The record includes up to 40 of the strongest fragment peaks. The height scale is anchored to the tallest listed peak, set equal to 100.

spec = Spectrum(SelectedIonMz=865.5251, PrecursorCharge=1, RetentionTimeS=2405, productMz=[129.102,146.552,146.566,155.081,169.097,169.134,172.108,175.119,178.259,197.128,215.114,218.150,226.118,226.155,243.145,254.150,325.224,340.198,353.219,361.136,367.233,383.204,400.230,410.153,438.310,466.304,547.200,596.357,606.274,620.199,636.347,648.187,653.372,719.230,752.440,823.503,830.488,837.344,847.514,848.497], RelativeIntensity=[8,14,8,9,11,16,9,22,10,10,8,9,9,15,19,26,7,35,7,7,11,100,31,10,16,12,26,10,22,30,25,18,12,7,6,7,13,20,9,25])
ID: LVGPVPAGR - firm, 99%
Modified residues: none; Calculated monoisotopic mass: 864.5181 Da; Explained intensity: 48%; Backbone bonds with an ion: 6 of 8; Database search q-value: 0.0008; Precursor neutral mass: 864.518 Da; Residues the ladder does not order: P6-G8
Peak annotations: y1 at 175.12, y4 at 400.23, y6 at 596.36, y7 at 653.37, y8 at 752.44, b4 at 367.23, b5 at 466.30, y4-NH3 at 383.20, y7-NH3 at 636.35, a5 at 438.31, precursor-H2O at 847.51, precursor-NH3 at 848.50, int PAG at 226.12, int VGP at 254.15, int VGPV at 353.22

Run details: The specimen is from Homo sapiens. The sample: clinical group: acute myeloid leukemia; extract: HLA-bound peptides (immunoprecipitation). The peptides went into the measurement without being digested by a protease. Spectra were acquired by HCD fragmentation.